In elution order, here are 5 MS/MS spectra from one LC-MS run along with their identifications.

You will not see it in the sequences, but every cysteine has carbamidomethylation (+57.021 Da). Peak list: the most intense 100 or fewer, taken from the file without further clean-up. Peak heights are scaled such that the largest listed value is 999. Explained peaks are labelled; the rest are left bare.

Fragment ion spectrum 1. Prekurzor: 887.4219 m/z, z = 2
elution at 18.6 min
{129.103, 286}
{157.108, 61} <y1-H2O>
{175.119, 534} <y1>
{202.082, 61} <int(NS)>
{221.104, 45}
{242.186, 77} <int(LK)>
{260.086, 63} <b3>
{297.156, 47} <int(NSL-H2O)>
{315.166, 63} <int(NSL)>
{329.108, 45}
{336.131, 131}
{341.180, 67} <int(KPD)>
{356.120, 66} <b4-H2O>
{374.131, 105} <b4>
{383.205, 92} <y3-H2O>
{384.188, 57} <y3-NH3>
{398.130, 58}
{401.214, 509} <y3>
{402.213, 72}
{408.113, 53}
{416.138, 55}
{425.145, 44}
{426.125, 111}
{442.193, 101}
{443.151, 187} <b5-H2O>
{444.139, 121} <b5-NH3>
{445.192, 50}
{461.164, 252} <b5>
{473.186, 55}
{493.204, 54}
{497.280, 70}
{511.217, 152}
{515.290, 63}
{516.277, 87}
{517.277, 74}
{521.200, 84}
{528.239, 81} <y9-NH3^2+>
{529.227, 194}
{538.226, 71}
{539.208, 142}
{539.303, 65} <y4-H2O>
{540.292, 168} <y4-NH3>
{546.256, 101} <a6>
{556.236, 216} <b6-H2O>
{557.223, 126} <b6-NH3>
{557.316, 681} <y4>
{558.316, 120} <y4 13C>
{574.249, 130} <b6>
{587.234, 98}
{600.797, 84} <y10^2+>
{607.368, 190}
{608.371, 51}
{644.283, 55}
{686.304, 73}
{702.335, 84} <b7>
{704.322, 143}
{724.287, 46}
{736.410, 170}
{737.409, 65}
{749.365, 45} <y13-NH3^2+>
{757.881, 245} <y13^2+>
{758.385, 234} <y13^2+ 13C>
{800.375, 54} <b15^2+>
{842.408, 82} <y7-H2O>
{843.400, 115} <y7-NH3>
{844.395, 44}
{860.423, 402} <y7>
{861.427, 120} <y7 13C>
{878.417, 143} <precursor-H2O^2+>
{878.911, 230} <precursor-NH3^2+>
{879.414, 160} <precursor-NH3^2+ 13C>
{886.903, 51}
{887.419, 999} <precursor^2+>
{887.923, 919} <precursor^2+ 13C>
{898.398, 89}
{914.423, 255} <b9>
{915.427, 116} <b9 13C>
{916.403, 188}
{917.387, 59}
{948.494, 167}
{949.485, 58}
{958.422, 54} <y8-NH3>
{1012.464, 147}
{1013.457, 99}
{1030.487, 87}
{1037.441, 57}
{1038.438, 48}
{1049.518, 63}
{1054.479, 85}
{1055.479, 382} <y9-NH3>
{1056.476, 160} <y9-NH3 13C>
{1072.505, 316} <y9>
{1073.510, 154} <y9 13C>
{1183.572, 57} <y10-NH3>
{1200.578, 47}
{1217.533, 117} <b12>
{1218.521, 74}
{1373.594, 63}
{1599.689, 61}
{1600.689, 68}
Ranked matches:
#1 SGDNSLKPDTSDRPER, probability 0.99

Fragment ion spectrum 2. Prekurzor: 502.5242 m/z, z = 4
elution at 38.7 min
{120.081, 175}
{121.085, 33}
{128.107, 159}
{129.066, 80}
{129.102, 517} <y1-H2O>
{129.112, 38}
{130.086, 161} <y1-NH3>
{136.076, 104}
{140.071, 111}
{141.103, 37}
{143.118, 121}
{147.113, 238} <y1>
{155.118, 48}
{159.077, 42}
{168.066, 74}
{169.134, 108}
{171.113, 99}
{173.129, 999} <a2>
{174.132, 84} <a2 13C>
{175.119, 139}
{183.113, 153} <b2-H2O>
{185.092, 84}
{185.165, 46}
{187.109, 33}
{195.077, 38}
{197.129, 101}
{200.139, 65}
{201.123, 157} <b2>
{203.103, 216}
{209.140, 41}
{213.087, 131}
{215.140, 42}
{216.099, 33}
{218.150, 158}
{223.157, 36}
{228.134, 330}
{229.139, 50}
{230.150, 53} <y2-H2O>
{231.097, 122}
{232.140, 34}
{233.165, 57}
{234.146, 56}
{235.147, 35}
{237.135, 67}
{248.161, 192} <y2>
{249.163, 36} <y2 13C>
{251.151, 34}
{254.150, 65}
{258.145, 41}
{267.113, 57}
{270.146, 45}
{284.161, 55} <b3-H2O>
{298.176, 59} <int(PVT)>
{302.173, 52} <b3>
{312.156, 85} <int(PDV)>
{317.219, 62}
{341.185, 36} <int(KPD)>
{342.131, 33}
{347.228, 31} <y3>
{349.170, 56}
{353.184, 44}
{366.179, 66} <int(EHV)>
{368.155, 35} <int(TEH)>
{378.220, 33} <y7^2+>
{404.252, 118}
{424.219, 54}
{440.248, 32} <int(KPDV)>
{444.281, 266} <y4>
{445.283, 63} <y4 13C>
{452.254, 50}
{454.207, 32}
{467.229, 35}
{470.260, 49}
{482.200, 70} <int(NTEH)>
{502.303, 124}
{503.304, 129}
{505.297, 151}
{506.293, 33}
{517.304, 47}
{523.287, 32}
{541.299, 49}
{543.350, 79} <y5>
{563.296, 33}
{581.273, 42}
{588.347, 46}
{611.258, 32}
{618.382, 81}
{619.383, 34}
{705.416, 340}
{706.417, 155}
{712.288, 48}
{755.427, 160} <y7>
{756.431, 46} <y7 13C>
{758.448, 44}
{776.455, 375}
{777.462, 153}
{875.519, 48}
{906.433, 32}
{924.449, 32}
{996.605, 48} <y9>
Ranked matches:
#1 TVTENTEHVIKPDVPVTK, probability 0.99
Likely co-fragmented peptide: GAVASLTSVAK (2+), giving 129.066 b2; 218.150 y2; 228.134 b3; 317.219 y3; 404.252 y4; 505.297 y5; 618.382 y6; 705.416 y7; 776.455 y8; 875.519 y9

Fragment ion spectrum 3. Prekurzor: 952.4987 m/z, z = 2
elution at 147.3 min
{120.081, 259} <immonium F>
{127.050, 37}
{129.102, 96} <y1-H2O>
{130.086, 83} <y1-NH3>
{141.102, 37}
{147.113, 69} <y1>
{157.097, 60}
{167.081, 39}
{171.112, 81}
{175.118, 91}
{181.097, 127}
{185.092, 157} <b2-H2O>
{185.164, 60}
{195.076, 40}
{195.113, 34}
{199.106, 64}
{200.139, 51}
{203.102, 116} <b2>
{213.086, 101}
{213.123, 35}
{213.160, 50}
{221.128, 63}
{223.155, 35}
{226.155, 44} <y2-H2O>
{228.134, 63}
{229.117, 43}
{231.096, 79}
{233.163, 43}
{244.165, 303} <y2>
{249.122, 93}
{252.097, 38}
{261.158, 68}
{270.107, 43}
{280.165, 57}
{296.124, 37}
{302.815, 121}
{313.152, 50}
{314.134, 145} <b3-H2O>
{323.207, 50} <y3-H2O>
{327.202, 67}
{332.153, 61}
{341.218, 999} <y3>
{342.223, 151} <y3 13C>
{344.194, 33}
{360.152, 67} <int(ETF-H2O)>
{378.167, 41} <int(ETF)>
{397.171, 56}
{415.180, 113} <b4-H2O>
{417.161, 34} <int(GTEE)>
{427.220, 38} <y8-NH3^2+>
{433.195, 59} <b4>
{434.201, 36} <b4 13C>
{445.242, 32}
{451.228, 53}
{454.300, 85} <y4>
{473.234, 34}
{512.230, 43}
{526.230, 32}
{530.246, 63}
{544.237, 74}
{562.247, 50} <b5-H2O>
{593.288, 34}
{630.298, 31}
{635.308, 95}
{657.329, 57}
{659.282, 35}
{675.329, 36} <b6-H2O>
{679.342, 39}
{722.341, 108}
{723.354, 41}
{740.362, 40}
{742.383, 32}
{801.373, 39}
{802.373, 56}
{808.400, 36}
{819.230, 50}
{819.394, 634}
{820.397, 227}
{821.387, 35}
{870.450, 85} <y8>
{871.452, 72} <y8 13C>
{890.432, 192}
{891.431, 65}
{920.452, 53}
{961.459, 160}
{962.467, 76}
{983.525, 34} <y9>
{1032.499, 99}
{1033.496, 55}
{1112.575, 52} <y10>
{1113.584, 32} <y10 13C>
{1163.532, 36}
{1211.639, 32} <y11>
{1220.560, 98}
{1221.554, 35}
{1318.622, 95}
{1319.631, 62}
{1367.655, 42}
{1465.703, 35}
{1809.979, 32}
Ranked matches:
#1 TTETFLVEIGTEELPPK, probability 0.99
Likely co-fragmented peptide: GNPTVEAEVHLEGGFVGMAAAPSGASTGSR (3+), giving 175.118 y1; 635.308 y7; 722.341 y8; 819.394 y9; 890.432 y10; 961.459 y11; 1032.499 y12; 1220.560 y14; 1319.631 y15

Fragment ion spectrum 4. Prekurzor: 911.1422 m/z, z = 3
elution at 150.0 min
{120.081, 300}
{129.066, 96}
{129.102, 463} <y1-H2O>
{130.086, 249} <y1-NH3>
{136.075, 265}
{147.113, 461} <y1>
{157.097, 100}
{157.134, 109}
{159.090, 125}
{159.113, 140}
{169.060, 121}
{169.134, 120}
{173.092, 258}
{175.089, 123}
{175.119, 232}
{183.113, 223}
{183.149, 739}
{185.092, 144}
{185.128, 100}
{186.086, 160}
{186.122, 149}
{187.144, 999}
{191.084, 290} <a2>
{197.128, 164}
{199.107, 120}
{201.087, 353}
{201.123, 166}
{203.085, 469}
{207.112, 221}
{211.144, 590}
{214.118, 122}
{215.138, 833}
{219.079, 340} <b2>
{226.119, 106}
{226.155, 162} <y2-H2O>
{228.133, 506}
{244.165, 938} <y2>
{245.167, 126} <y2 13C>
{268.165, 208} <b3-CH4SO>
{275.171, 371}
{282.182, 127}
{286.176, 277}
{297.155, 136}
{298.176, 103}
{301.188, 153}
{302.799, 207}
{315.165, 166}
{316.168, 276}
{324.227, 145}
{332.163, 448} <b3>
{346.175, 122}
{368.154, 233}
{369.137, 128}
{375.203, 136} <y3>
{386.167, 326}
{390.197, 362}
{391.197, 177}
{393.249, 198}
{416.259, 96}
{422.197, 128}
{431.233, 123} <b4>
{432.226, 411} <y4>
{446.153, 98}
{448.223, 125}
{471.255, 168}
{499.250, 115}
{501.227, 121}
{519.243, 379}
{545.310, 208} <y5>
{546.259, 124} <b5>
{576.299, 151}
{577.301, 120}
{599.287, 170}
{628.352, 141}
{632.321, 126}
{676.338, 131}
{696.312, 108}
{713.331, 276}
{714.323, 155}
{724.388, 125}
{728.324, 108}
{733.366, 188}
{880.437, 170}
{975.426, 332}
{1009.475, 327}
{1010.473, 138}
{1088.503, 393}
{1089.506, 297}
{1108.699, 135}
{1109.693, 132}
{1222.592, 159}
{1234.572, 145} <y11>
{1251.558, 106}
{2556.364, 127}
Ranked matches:
#1 M(ox)AIVDKNVTPILSVNDSELMIGMPK, probability 0.90

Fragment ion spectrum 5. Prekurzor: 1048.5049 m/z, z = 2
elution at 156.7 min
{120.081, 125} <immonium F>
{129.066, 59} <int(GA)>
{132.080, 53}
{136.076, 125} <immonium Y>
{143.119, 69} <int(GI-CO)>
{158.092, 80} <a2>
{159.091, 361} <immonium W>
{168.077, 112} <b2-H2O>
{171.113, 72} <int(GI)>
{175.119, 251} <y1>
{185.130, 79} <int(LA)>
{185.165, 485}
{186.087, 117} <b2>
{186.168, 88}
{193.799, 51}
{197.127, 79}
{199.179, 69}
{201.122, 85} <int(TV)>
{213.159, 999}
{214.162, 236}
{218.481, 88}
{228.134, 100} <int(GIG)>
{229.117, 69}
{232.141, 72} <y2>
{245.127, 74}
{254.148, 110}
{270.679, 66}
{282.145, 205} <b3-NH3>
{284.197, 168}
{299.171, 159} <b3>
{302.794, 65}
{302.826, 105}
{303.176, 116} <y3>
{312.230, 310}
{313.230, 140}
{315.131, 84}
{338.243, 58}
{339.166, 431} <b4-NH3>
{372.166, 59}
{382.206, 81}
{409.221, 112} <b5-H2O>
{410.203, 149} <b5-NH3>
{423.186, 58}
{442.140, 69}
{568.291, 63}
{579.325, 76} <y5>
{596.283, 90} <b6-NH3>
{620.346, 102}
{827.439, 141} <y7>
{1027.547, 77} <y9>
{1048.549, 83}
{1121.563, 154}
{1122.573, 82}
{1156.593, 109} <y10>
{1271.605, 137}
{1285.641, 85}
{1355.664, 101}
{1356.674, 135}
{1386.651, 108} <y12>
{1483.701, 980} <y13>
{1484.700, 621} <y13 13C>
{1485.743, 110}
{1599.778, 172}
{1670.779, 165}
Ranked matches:
#1 QGIGAWPDDETVTFYLAGR, probability 0.99

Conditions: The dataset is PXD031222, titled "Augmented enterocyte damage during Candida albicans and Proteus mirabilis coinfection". The study covers Candida albicans and Proteus mirabilis HI4320. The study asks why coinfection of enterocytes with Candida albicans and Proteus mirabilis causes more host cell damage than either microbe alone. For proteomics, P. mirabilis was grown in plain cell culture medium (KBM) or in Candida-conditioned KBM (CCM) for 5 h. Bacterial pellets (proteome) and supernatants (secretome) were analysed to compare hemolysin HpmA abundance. The sample: strain: HI4320; medium: KBM cell culture medium; treatment: none (unconditioned medium); time: 5 h. Protease: trypsin. Which instrument? Q Exactive HF.